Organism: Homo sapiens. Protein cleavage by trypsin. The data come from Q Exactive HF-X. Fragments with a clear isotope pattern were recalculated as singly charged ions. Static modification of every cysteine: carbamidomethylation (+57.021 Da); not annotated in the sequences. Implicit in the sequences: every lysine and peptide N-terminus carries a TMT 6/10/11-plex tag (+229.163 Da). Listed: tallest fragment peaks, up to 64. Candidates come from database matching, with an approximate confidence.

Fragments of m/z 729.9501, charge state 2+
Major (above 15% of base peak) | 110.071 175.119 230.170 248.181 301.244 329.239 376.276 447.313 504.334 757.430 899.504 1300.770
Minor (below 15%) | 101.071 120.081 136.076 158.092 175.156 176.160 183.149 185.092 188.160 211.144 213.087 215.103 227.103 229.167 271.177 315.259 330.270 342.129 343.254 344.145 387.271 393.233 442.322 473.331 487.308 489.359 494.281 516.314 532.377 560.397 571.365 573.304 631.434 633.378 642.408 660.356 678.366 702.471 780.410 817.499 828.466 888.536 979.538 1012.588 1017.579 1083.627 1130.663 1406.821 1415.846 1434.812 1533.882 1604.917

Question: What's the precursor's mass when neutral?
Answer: Subtract 1.00728 from the m/z and multiply the result by 2: 1457.886 Da.

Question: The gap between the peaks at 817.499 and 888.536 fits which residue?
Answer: The gap equals 71.037 and corresponds to alanine (A), which has a residue mass of 71.037.

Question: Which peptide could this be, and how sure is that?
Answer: VLEADAAIAK
Probability correct: 0.99

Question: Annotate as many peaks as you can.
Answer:
y1 376.276
y2 447.313
y3 560.397
y4 631.434
y5 702.471
y6 817.499
y7 888.536
y8 1017.579
y9 1130.663
b1 329.239
b2 442.322
b3 571.365
b4 642.408
b5 757.430
b6 828.466
b7 899.504
b8 1012.588
b9 1083.627
a1 301.244
whole tag 230.170

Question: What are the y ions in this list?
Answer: y1, y2, y3, y4, y5, y6, y7, y8 and y9.

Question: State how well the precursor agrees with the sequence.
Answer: The m/z should be 729.9502 in theory, so the error is -0.2 ppm.